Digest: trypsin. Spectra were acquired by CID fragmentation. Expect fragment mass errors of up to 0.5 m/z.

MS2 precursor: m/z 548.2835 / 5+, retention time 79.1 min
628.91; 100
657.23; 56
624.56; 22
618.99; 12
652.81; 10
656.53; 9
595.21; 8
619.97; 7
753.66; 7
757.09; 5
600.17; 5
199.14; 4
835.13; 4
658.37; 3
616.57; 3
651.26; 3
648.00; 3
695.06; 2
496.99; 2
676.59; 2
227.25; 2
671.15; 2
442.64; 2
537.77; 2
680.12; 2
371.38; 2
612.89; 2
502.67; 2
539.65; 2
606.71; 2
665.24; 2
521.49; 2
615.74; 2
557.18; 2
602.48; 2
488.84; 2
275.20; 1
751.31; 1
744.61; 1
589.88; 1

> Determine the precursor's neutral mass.
2736.381 Da, the result of (m/z minus 1.00728) times 5.

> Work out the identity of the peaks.
680.12 = y(11)^2+, 753.66 = y(12)^2+ +F, 835.13 = y(13)^2+ +Y, 595.21 = y(14)^3+ +N, 618.99 = y(15)^3+ +A, 657.23 = y(16)^3+ +D, 227.25 = b(2) +LL, 656.53 = b(6), 199.14 = a(2)

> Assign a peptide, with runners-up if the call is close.
LLDKGEIDANYFQHTPYLNTEKK
Confidence in the match: very high